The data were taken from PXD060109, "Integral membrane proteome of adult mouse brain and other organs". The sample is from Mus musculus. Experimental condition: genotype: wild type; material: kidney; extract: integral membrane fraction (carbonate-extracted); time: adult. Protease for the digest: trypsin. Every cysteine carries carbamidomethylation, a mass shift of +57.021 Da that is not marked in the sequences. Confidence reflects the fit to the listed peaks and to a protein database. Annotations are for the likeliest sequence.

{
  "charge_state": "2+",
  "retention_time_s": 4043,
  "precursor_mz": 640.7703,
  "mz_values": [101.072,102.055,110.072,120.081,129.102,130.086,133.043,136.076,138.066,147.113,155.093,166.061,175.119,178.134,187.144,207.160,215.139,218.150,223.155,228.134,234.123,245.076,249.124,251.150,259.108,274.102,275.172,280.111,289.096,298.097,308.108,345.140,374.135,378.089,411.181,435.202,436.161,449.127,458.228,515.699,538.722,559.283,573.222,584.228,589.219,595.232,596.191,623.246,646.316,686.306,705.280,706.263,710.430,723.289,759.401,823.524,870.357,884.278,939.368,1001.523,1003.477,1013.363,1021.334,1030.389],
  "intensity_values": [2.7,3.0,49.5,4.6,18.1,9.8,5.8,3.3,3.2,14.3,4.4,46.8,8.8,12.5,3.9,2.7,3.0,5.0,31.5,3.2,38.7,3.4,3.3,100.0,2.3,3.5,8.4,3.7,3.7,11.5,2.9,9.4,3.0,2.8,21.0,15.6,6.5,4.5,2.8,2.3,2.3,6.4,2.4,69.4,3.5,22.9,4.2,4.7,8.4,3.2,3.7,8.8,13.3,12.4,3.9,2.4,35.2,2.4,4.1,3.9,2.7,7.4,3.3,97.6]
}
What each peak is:
147.113 y1+
218.150 y2+
275.172 y3+
435.202 y4+
595.232 y5+
723.289 y6+
870.357 y7+
1030.389 y8+
515.699 y8++
584.228 y9++
251.150 b2+
411.181 b3+
686.306 b5+
129.102 y1-H2O+
130.086 y1-NH3+
706.263 y6-NH3+
1013.363 y8-NH3+
223.155 a2+
280.111 internal CF-CO
289.096 internal QC
298.097 internal HC
308.108 internal CF
378.089 internal CCG
449.127 internal QCC
573.222 internal HCFQ
596.191 internal CFQC
101.072 Imm-Q
110.072 Imm-H
120.081 Imm-F
133.043 Imm-C(cam)
Candidate: LHCFQCCGAK
Match probability: 99%
Elemental formula: C52H81N17O15S3 | Calculated mass: 1279.5260 Da | Error: +0.0 ppm | Intensity explained: 71% | Cleavages seen: 9 of 9 | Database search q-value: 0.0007 | Protein: Long-chain fatty acid transport protein 2 (Slc27a2, O35488) | Position in protein: 144-153 | Measured neutral mass: 1279.526 Da | Stretches of unproven order: none